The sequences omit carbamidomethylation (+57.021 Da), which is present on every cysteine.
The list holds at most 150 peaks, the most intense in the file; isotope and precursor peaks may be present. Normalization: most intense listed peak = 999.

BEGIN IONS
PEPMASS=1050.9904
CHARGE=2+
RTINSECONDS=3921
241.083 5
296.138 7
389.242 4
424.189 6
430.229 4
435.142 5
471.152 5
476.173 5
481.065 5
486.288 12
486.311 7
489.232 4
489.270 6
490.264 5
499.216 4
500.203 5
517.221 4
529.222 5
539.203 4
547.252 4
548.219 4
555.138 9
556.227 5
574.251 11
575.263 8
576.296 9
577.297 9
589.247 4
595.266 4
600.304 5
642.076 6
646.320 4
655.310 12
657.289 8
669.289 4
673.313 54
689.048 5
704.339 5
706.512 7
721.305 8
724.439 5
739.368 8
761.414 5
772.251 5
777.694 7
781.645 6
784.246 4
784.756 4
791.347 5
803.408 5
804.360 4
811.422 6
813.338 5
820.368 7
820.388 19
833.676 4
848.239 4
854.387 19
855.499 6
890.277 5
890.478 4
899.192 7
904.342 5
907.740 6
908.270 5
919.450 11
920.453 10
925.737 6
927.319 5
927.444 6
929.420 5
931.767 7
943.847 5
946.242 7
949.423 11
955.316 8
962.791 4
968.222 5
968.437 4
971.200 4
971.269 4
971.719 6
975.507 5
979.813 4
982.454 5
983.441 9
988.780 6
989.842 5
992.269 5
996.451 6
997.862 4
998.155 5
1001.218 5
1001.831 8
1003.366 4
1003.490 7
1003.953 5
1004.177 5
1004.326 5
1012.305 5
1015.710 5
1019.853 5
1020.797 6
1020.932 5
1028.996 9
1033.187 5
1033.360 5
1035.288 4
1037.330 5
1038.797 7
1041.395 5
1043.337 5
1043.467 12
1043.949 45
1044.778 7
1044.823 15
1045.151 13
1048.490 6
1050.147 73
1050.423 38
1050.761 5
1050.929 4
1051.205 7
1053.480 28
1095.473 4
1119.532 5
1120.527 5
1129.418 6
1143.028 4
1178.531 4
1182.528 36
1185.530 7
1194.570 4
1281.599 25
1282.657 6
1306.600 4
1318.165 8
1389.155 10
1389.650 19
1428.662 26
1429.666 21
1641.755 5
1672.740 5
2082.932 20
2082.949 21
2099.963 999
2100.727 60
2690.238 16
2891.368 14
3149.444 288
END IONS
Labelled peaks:
| m/z | ion |
|---|---|
| 489.270 | y5 |
| 576.296 | y6 +S |
| 739.368 | y7 +Y |
| 854.387 | y8 +D |
| 982.454 | y9 +Q |
| 1053.480 | y10 +A |
| 1182.528 | y11 +E |
| 1281.599 | y12 +V |
| 1428.662 | y13 +F |
| 1641.755 | y15 +NV |
| 929.420 | y17++ +SE |
| 574.251 | b6 |
| 673.313 | b7 +V |
| 820.388 | b8 +F |
| 919.450 | b9 +V |
| 1048.490 | b10 +E |
| 1119.532 | b11 +A |
| 655.310 | b7-H2O |
| 920.453 | b9 M+1 |
| 1120.527 | b11 M+1 |
| 1429.666 | y13 M+1 |
Rank 1: VGSSENVFVEAQDYSGGDLK
Probability: 90%
Elemental formula: C90H137N23O35 | Share of listed intensity explained: 13% | Observed mass: 2099.966 Da | Order taken from the database: V1-S3, S4-E5, G16-K20

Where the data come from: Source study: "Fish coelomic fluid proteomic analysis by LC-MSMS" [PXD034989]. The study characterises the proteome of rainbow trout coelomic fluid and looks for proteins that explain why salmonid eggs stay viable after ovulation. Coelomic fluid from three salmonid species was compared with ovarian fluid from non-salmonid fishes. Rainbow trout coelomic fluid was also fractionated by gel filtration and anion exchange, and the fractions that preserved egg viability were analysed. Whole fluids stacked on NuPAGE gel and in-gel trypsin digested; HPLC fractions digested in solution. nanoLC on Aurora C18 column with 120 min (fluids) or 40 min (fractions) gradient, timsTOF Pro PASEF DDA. Cleaved with trypsin. Data acquired on timsTOF Pro.